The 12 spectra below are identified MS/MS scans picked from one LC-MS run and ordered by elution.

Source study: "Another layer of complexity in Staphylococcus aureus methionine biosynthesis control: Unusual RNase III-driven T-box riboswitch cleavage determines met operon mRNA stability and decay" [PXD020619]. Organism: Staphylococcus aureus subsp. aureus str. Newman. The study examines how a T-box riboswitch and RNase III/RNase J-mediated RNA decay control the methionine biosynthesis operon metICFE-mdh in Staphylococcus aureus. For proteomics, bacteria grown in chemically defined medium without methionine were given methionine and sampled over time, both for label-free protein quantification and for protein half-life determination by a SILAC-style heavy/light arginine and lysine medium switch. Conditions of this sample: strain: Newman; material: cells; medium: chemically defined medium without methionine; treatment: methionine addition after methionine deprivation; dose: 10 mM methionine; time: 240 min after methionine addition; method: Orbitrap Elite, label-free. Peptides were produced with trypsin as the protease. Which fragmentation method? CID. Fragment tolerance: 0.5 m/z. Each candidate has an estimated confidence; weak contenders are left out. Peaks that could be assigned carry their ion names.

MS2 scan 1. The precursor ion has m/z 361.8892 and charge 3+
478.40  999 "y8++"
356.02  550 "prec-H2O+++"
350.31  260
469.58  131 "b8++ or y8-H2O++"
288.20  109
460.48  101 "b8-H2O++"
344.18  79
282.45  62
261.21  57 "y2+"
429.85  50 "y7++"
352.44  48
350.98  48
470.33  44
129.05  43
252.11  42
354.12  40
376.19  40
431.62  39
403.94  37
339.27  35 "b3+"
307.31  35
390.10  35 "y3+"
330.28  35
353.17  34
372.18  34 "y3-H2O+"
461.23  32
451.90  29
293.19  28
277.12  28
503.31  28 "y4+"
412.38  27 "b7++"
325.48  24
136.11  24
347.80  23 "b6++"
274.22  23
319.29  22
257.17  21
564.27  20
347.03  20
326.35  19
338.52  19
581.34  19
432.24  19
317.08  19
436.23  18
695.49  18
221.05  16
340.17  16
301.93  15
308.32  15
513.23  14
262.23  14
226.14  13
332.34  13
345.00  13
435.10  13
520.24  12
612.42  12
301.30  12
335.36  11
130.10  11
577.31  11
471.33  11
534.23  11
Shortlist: {"KPLNKLENK": "confident, 99%"}
Precursor mass error: +0.9 ppm
Protein: Probable ergothioneine transporter EgtUBC (NWMN_0691, A0A0H3KF25)
Position in protein: 461-469
Order taken from the database: N4-K5, N8-K9

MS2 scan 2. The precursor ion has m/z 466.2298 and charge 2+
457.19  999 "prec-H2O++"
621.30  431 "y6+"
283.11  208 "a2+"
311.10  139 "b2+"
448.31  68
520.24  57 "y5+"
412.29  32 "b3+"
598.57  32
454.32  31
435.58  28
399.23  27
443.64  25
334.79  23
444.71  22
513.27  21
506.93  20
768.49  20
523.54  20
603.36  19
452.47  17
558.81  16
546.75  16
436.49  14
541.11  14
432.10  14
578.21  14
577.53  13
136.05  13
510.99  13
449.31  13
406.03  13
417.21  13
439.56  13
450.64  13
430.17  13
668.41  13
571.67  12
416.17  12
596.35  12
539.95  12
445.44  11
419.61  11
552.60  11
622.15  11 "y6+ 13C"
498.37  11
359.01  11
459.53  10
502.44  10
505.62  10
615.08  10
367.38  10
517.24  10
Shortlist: {"YFTGTQSK": "probable, 90%"}
Precursor mass error: +0.4 ppm
Protein: Glutamate synthase, large subunit (gltB, A0A0H3KEH4)
Position in protein: 740-747
Order taken from the database: Y1-F2, G4-K8

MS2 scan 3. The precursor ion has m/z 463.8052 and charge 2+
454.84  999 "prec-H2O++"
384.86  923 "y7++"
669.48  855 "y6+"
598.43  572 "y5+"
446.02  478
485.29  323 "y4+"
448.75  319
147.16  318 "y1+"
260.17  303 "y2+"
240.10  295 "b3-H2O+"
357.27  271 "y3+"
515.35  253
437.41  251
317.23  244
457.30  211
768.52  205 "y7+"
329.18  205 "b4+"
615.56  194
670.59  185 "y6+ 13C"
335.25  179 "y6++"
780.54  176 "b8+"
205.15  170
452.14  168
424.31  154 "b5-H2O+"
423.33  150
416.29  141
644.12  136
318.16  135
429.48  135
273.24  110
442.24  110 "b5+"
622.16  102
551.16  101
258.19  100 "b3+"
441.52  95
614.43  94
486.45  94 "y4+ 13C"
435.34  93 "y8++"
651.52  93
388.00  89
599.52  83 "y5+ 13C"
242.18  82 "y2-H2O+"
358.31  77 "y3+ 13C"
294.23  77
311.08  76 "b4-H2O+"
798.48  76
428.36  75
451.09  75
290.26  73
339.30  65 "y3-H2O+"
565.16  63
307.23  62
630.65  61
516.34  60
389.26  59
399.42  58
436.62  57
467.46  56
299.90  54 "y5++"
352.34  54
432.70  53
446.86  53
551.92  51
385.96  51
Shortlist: {"GTVAIKPLK": "confident, 99%"}
Precursor mass error: -0.2 ppm
Protein: Thioesterase domain-containing protein (NWMN_0814, A0A0H3KBR5)
Position in protein: 116-124
Order taken from the database: none

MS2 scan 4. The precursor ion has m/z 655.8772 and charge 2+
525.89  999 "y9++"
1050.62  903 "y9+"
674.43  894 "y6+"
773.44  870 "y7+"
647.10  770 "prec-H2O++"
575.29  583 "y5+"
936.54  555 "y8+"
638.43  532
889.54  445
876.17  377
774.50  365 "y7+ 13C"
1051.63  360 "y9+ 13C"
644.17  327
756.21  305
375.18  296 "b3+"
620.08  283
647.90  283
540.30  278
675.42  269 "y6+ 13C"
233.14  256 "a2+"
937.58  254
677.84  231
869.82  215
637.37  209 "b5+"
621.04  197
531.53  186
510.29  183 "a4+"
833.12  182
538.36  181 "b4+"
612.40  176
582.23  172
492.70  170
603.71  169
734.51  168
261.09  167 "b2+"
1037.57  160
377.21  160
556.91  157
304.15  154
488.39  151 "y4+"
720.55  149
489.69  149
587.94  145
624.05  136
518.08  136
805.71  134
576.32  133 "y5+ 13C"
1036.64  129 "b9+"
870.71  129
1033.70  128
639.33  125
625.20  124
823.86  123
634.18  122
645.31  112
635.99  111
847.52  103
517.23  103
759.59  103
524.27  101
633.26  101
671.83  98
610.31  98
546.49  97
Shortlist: {"FINYVVSNVKK": "confident, 99%"}
Precursor mass error: +0.3 ppm
Protein: SAP domain protein (NWMN_2053, A0A0H3KI24)
Position in protein: 285-295
Order taken from the database: F1-I2, N8-V9

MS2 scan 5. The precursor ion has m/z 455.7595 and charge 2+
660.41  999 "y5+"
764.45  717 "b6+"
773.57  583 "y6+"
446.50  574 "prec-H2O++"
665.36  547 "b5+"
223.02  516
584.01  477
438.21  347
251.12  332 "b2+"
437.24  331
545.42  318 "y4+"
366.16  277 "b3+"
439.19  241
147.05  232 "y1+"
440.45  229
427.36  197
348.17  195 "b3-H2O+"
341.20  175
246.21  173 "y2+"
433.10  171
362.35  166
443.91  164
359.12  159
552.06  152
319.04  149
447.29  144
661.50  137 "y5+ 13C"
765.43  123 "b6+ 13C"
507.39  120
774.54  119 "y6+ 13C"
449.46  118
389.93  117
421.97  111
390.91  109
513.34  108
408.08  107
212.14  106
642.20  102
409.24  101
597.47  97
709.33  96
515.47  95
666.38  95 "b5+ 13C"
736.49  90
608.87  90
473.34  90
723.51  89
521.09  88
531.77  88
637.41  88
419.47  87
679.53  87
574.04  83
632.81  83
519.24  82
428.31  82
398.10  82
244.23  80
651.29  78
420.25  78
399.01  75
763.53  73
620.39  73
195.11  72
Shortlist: {"HIDWLVK": "confident, 99%"}
Precursor mass error: -3.1 ppm
Protein: UDP-N-acetylglucosamine--peptide N-acetylglucosaminyltransferase GtfA subunit (gtfA, A0A0H3KAU8)
Position in protein: 333-339
Order taken from the database: W4-L5

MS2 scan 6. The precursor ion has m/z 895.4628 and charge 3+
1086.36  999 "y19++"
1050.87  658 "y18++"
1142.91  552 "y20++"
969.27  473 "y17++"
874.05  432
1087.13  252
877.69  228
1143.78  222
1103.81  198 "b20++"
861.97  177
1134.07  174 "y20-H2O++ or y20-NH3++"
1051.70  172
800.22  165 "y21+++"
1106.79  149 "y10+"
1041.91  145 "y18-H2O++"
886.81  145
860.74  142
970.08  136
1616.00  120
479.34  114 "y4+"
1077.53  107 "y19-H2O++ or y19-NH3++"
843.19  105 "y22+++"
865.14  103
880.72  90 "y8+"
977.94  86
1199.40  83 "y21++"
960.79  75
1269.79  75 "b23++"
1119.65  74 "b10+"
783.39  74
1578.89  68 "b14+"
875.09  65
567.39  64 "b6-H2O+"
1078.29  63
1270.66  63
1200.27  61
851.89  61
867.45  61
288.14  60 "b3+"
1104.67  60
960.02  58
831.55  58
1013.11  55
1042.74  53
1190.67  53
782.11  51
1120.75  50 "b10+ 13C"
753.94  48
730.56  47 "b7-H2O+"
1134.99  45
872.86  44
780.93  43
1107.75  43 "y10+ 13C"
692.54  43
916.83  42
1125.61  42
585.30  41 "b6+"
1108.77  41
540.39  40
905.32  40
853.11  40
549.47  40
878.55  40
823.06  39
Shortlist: {"TGEILAYSQRPTFNPETGKDFGKK": "probable, 90%"}
Precursor mass error: +2.2 ppm
Protein: Penicillin-binding protein 1 (pbpA, A0A0H3K8A4)
Position in protein: 277-300
Order taken from the database: T1-G2, S8-R10, P11-N14, P15-E16, T17-D20, F21-K23

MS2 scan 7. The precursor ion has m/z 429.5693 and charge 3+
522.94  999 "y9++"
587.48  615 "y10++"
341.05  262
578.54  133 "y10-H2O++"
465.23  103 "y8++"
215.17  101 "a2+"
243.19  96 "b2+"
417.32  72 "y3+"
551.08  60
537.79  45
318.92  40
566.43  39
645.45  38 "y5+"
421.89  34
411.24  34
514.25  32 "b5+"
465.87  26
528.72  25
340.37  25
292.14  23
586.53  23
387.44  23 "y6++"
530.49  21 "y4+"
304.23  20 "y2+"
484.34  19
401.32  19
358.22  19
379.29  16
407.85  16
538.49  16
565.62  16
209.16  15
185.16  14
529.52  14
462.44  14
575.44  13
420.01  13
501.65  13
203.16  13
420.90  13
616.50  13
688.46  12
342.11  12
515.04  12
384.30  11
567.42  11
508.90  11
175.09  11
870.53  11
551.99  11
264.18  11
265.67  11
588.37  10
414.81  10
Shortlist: {"IEDGVKDILER": "confident, 99%"}
Precursor mass error: -1.3 ppm
Protein: Formate dehydrogenase (NWMN_0121, A0A0H3KDH5)
Position in protein: 304-314
Order taken from the database: G4-V5, E10-R11

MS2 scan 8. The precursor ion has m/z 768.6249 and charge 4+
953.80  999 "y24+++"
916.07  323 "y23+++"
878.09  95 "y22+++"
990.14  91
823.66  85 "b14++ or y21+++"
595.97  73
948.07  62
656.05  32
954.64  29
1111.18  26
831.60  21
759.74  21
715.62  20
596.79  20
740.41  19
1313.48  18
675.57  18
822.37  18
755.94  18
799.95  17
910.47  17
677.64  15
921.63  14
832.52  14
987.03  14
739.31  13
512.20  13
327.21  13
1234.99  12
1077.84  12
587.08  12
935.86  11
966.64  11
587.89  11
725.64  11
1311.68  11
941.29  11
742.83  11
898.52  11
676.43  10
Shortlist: {"NVLNYANEQLDEQNKVTSIDEYKESK": "probable, 90%"}
Precursor mass error: -0.8 ppm
Protein: Phage cI-like repressor (NWMN_0994, A0A0H3K845)
Position in protein: 93-118
Order taken from the database: N1-V2, Y5-K26

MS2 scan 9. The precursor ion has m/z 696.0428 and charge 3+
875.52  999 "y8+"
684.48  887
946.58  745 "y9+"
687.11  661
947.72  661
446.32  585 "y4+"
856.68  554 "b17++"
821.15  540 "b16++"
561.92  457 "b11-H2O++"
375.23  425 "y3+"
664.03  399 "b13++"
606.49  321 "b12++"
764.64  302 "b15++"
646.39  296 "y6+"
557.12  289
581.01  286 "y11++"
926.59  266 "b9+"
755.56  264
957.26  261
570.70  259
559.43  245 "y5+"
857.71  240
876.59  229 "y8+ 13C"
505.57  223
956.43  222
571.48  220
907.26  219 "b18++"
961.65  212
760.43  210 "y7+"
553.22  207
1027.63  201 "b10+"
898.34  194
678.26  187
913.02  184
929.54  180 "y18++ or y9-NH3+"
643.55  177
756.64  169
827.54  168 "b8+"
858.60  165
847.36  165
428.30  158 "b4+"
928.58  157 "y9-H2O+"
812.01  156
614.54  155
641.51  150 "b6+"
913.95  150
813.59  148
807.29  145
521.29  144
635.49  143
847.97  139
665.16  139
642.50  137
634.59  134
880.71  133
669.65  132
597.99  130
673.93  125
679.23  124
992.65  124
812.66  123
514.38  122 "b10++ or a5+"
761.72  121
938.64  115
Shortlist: {"LDKANVDAVTLADNSLATVR": "confident, 99%"}
Precursor mass error: -0.0 ppm
Protein: 5-methyltetrahydrofolate-homocysteine methyltransferase (metH, A0A0H3KAS5)
Position in protein: 345-364
Order taken from the database: L1-A4, N5-V6, D7-A8, V19-R20

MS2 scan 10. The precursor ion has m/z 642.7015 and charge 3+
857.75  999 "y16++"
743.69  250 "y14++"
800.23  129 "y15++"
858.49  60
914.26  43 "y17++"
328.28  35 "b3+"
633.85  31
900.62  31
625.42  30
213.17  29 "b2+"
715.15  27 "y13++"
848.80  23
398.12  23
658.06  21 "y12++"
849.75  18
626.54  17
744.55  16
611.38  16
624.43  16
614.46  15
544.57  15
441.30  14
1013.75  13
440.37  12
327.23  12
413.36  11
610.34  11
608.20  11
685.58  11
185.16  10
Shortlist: {"VIDLGNNITIKDVEAAIK": "probable, 90%"}
Precursor mass error: -0.3 ppm
Protein: PhoH-like protein (phoH, A0A0H3KCZ9)
Position in protein: 65-82
Order taken from the database: N7-K18

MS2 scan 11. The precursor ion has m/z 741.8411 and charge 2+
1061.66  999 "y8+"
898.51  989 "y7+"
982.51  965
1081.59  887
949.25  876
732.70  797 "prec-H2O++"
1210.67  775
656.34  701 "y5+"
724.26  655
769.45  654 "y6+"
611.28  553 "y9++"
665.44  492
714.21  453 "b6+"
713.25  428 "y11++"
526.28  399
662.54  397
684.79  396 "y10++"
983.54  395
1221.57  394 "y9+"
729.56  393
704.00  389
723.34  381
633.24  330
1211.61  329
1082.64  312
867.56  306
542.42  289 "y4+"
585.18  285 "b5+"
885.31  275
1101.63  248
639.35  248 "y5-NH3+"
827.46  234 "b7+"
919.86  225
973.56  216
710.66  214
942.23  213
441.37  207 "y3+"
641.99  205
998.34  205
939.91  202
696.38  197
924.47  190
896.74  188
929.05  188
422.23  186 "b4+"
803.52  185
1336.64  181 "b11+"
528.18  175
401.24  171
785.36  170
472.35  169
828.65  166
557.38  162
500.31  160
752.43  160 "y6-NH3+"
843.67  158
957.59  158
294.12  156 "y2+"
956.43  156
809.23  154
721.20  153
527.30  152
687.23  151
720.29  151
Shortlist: {"GGFC(cam)YELNTFFK": "confident, 99%"}
Precursor mass error: +1.8 ppm
Protein: N-acetyltransferase family protein (NWMN_2596, A0A0H3KAT2)
Position in protein: 66-77
Order taken from the database: none

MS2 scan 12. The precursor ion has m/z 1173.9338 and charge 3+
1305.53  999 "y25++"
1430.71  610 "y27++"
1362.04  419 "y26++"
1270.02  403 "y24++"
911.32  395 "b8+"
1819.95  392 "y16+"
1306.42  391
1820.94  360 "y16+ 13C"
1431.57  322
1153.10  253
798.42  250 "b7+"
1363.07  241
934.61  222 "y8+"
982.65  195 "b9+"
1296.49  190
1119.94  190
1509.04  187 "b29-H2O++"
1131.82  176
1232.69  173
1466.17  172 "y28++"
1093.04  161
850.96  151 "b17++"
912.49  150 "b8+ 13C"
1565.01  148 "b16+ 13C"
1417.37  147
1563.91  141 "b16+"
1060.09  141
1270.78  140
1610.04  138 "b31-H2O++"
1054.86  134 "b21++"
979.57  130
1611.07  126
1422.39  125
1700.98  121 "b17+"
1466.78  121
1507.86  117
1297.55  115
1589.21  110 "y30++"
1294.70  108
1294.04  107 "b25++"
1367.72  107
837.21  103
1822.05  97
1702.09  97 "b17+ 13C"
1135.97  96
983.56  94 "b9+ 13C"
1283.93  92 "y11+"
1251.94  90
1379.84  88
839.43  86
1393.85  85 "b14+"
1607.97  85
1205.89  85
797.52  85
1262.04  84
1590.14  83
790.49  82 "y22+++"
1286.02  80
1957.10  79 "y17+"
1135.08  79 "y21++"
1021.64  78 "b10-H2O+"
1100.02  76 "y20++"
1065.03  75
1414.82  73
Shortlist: {"LMVDMAHIAGLVAAGLHPNPVEYADFVTTTTHK": "probable, 90%"}
Precursor mass error: +3.0 ppm
Protein: Serine hydroxymethyltransferase (glyA, A6QIV7)
Position in protein: 194-226
Order taken from the database: L1-V3, D4-M5, G10-L11, G15-L16, P18-V21, Y23-D25, F26-K33